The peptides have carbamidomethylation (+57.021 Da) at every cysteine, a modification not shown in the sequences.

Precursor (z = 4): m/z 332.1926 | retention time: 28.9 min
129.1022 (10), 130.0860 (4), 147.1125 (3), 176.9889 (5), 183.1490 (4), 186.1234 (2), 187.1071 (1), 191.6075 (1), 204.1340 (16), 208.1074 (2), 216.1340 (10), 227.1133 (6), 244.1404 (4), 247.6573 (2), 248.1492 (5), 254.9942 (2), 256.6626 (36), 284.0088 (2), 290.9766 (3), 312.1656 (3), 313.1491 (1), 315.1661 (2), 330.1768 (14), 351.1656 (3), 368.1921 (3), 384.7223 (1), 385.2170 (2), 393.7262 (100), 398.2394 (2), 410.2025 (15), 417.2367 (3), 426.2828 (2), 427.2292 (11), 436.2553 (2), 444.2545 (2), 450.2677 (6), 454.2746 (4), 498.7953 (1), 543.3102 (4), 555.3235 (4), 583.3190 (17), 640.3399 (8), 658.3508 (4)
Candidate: SKNPISRPLEGK
Match probability: 0.99
Theoretical neutral mass: 1324.7463 Da
Protein match: Nucleolar protein 8 (NOL8, Q76FK4)
Position in protein: 668-679
Measured neutral mass: 1324.741 Da
Annotated peaks: y1 at 147.1125; y2 at 204.1340; y5 at 543.3102; y7++ at 393.7262; y8++ at 450.2677; y9++ at 498.7953; b2 at 216.1340; b3 at 330.1768; b4 at 427.2292; y1-H2O at 129.1022; y1-NH3 at 130.0860; y2-H2O at 186.1234; y2-NH3 at 187.1071; y3-H2O at 315.1661; y7-H2O++ at 384.7223; y7-NH3++ at 385.2170; b3-H2O at 312.1656; b3-NH3 at 313.1491; b4-NH3 at 410.2025; int SR at 244.1404; int PISR at 454.2746

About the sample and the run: This sample is of Homo sapiens origin. The digestion used trypsin. Spectra were acquired by HCD fragmentation.